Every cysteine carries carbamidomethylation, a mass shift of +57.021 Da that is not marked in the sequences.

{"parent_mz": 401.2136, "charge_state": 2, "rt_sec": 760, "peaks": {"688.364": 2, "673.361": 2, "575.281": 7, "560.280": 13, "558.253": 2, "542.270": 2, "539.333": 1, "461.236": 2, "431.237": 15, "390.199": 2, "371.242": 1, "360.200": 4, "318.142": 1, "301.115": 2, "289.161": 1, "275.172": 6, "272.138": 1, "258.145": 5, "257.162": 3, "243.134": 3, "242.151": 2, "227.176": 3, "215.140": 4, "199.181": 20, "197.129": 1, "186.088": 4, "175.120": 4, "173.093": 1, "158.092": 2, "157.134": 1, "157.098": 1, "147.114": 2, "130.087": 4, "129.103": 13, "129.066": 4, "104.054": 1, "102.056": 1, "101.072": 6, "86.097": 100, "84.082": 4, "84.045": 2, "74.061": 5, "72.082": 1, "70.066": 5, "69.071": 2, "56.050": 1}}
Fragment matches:
- 175.120: y1 +R
- 289.161: y2 +N
- 360.200: y3 +A
- 431.237: y4 +A
- 560.280: y5 +E
- 673.361: y6 +I
- 129.066: b2 +GA
- 242.151: b3 +I
- 158.092: y1-17
- 272.138: y2-17
- 542.270: y5-18
- 101.072: a2
- 186.088: internal-AN
- 215.140: internal-IE-28
- 243.134: internal-IE
- 84.045: imm E-18
- 86.097: imm L/I
- 102.056: imm E
Candidate sequences:
- GAIEAANR (99%)
Chemical formula: C32H56N12O12
Calculated mass: 800.4141 Da
Error: -1.8 ppm
Explained intensity: 63%
Cleavages seen: 6 of 7
Source protein: Iron-sulfur cluster biogenesis chaperone, mitochondrial (FUG_LOCUS356128, A0A2H3G1T1)
Residues: 570-577
Organism: Gibberella zeae
Measured neutral mass: 800.413 Da
Order not shown by the fragments: G1-A2
Apparently also in the isolation window: IINADQK (2+, m/z 401.23): y1 147.114, b2 227.176, y2 275.172, y3 390.199, y4 461.236, y5 575.281, y6 688.364

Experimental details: The sample is from Fusarium graminearum. The sample: extract: stress granule-enriched fraction. The peptides come from proteins digested with trypsin. For these measurements the instrument was Q Exactive.